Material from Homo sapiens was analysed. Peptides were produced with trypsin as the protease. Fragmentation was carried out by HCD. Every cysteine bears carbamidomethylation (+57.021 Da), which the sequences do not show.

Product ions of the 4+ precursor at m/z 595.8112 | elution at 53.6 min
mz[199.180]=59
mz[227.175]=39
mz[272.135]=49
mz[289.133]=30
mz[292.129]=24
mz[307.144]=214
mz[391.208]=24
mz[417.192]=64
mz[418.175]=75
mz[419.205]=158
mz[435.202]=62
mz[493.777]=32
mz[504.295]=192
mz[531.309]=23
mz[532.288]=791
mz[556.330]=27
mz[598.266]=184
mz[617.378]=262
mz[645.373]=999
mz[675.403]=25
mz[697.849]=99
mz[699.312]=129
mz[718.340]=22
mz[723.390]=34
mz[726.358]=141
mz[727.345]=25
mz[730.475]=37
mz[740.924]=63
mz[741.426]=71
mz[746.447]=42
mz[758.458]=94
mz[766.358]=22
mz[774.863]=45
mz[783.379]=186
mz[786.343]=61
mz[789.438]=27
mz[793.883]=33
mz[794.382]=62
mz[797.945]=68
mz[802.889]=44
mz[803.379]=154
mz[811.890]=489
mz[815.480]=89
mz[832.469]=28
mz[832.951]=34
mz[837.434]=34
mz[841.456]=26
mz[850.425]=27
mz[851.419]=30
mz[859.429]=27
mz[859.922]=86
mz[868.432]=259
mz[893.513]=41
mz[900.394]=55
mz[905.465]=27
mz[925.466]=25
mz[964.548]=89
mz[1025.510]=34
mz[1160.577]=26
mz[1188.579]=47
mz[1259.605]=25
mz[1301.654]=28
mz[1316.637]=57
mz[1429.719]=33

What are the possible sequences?
RDFIILGNGPRLQNSTYQCK (prob. 99%)

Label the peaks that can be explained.
m/z 645.373: b5
m/z 532.288: b4
m/z 811.890: y14++
m/z 617.378: a5
m/z 868.432: y15++
m/z 307.144: y2
m/z 504.295: a4
m/z 783.379: y13++
m/z 598.266: y4
m/z 419.205: b3
m/z 803.379: y14-NH3++
m/z 726.358: y12++
m/z 699.312: y5
m/z 697.849: y11++
m/z 758.458: b6
m/z 815.480: b7
m/z 859.922: y15-NH3++
m/z 418.175: y3-NH3
m/z 741.426: b6-NH3
m/z 797.945: b14++
m/z 417.192: y3-H2O
m/z 740.924: b13++
m/z 435.202: y3
m/z 786.343: y6
m/z 900.394: y7
m/z 272.135: b2
m/z 774.863: y13-NH3++
m/z 802.889: y14-H2O++
m/z 832.951: b15-NH3++
m/z 493.777: b9++
m/z 289.133: y2-H2O
m/z 789.438: b14-NH3++
m/z 859.429: y15-H2O++
m/z 841.456: b15++
m/z 292.129: internal-YQ
m/z 391.208: a3
Looks chimeric with: LLAFALADTKK (2+), giving b2 227.175, y6 675.403, y7 746.447, y8 893.513, y9 964.548